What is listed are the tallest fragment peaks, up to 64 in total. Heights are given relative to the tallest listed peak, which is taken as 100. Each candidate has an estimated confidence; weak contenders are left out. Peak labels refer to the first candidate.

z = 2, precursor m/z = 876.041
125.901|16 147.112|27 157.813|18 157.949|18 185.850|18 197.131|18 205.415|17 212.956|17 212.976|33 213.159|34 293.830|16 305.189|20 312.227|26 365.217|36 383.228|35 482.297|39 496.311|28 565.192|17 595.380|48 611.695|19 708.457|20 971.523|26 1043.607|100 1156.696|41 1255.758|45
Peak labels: y10 at 1043.607 | b6 at 595.380 | y12 at 1255.758 | y11 at 1156.696 | internal PATIV at 482.297 | b4-H2O at 365.217 | b4 at 383.228 | internal IV at 213.159 | b5 at 496.311 | y1 at 147.112 | b7 at 708.457
Best match: IPATIVLPEGTSVKVVK
Assignment confidence: 90%
Other candidates: n/a
Molecular formula: C81H143N19O23 | Calculated mass: 1750.0604 Da | Intensity explained: 62% | From protein: L-serine deaminase (SDSL, A5PKH5) | Measured neutral mass: 1750.067 Da | Order not fixed by the main ion series: I1-T4, P8-V16

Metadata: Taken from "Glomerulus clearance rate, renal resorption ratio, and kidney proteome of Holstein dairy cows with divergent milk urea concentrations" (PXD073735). Organism(s): Bos taurus. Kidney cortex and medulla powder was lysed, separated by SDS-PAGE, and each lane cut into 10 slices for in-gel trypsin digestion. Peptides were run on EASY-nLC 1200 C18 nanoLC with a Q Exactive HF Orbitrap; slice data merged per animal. Conditions of this sample: strain: German Holstein; material: kidney cortex and medulla; medium: total mixed ration, 15% crude protein. Digestion was done with trypsin. The data come from Q Exactive HF.